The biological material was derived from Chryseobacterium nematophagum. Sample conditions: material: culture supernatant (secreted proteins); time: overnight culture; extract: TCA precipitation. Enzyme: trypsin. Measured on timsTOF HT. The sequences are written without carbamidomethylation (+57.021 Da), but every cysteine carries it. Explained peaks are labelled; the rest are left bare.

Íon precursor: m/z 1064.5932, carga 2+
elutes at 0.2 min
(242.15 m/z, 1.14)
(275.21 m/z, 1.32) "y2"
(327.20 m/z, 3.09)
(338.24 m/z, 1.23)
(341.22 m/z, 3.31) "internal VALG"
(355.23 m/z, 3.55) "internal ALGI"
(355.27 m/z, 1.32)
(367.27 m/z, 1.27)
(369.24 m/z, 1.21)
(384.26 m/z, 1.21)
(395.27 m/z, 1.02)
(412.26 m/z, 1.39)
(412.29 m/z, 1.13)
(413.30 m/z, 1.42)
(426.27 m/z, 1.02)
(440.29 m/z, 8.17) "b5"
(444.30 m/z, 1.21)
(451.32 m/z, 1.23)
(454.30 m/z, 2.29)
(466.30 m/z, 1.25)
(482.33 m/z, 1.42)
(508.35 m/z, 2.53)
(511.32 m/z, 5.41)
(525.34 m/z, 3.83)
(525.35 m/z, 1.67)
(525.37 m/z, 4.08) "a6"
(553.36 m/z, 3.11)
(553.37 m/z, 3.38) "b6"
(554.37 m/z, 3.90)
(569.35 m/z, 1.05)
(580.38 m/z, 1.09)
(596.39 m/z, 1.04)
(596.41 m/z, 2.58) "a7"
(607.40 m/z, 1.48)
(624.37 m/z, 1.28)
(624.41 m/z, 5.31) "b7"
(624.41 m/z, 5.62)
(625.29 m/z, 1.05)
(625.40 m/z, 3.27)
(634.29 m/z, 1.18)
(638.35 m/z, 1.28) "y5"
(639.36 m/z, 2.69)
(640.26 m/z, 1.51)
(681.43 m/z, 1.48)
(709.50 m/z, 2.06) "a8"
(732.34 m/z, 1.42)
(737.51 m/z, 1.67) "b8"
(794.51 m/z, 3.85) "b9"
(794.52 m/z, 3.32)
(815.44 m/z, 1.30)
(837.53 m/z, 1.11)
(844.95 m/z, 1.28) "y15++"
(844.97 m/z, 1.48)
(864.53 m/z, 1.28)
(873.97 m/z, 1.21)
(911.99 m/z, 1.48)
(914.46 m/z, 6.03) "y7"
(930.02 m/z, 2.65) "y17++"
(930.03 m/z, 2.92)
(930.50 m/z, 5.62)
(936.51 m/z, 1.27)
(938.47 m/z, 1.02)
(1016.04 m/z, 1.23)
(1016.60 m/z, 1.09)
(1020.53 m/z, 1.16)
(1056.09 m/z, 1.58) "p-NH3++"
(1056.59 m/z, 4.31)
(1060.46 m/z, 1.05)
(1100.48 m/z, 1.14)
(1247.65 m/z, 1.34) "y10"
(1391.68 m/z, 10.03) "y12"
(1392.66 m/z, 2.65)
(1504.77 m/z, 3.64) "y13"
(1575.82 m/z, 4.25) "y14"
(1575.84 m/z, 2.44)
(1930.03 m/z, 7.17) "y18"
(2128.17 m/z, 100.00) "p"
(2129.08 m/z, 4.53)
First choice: VVALGIAIGSGYLFETDFKK, probability 99%
Mods: none | Elemental formula: C101H158N22O28 | Mass error: +4.8 ppm | Share of listed intensity explained: 62% | Bond coverage: 11 of 19 | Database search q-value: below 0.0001 | From protein: Ketol-acid reductoisomerase (ilvC, A0A3M7TIE6) | Residues: 184-203 | Protein's organism: Chryseobacterium nematophagum | Measured neutral mass: 2127.172 Da | Order taken from the database: L4-G5, G11-L13, F14-E15, T16-F18